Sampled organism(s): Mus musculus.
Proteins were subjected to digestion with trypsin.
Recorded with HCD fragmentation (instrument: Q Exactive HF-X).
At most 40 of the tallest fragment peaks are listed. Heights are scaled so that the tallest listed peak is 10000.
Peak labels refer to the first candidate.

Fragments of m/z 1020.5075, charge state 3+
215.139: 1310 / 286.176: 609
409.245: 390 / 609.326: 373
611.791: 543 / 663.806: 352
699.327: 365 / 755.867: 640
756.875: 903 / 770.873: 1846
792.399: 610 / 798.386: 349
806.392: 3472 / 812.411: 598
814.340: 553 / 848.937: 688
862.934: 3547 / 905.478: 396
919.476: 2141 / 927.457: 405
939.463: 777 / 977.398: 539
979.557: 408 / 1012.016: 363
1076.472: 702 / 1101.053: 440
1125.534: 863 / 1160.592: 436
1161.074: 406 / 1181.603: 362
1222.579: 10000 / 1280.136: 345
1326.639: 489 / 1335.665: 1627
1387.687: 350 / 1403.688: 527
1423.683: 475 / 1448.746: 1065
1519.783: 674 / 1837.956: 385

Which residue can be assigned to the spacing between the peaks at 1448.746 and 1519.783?
The interval measures 71.037 and matches alanine (A), residue mass 71.037.

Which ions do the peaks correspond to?
y3+ +YVK = 409.245 | y5+ +AE = 609.326 | y9+ = 939.463 | y11+ +GE = 1125.534 | y12+ +P = 1222.579 | y12++ = 611.791 | y13+ +L = 1335.665 | y14+ +L = 1448.746 | y15+ +A = 1519.783 | y21++ = 1101.053 | y24++ +DDK = 1280.136 | y26++ +SQ = 1387.687 | b2+ +TL = 215.139 | b3+ +A = 286.176 | b13+ = 1403.688 | b14++ +H = 770.873 | b15++ +A = 806.392 | b16++ +L = 862.934 | b17+ +L = 1837.956 | b17++ = 919.476 | b23++ = 1160.592

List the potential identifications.
TLASQDDKPLNYGHALLPGEGAAMAEYVK - 0.99